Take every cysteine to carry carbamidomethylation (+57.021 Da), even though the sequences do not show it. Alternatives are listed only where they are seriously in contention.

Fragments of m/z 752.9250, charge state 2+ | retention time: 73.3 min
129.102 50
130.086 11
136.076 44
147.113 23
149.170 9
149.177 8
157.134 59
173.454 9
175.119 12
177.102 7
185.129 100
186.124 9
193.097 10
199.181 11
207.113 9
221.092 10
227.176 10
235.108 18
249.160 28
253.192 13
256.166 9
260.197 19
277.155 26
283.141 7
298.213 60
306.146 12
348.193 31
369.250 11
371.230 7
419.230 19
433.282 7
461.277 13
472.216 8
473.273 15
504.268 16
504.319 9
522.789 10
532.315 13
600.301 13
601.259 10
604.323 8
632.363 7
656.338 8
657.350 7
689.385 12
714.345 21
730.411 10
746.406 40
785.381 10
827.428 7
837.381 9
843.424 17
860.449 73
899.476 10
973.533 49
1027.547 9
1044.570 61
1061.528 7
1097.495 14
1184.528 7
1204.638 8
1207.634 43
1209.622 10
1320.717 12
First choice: ALLYAINGGKDELK (prob. 0.50); or ALLYAINGGKDEIK (prob. 0.50)
Observed mass: 1503.835 Da
Fragment matches (best match):
y1-18: 129.102
y1-17: 130.086
imm Y: 136.076
y1: 147.113
a2: 157.134
b2: 185.129
internal-GK: 186.124
internal-LL-28: 199.181
internal-YA-28: 207.113
internal-LL: 227.176
internal-YA: 235.108
internal-LY-28: 249.160
y2: 260.197
internal-LY: 277.155
b3: 298.213
internal-LYA: 348.193
y3-18: 371.230
a4: 433.282
b4: 461.277
y4: 504.268
a5: 504.319
y10^2+: 522.789
b5: 532.315
y11^2+: 604.323
y5: 632.363
y6: 689.385
y7: 746.406
y8-17: 843.424
y8: 860.449
y9: 973.533
y10-17: 1027.547
y10: 1044.570
y11: 1207.634
y12: 1320.717

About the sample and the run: Material from Fusobacterium nucleatum subsp. nucleatum ATCC 23726 was analysed. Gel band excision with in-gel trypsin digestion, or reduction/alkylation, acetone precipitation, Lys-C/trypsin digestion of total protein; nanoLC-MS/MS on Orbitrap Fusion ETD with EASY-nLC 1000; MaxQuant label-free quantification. Experimental condition: strain: ATCC 23726; material: cells; genome: NZ_CP028109.1. The proteins were cleaved with trypsin. The instrument in this experiment was Orbitrap Fusion; ions were fragmented by HCD.